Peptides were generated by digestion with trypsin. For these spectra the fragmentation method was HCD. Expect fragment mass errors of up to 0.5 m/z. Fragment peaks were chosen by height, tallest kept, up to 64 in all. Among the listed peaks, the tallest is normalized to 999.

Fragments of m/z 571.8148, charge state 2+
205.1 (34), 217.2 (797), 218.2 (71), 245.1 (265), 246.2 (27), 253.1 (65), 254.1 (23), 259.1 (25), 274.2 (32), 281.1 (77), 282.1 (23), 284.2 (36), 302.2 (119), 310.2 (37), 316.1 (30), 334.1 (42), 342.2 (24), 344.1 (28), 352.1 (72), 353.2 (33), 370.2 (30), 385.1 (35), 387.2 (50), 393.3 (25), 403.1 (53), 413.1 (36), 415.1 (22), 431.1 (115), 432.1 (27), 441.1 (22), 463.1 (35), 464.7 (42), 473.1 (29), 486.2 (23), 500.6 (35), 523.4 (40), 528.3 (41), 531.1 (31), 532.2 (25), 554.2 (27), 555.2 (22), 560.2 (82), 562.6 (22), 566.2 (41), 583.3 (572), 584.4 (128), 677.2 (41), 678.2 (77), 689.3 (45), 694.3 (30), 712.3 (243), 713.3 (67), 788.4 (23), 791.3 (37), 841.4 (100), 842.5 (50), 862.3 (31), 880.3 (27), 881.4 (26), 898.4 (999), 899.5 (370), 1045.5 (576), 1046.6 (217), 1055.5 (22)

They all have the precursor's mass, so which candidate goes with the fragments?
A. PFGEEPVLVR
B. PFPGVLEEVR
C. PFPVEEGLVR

A, PFGEEPVLVR.

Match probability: 99%
Peak assignments:
mz,ion
387.2,y3
486.2,y4
583.3,y5
712.3,y6
841.4,y7
898.4,y8
1045.5,y9
245.1,b2
302.2,b3
431.1,b4
560.2,b5
370.2,y3-NH3
694.3,y6-H2O
284.2,b3-H2O
413.1,b4-H2O
217.2,a2
403.1,a4
432.1,b4+i
584.4,y5+i
713.3,y6+i
842.5,y7+i
899.5,y8+i
1046.6,y9+i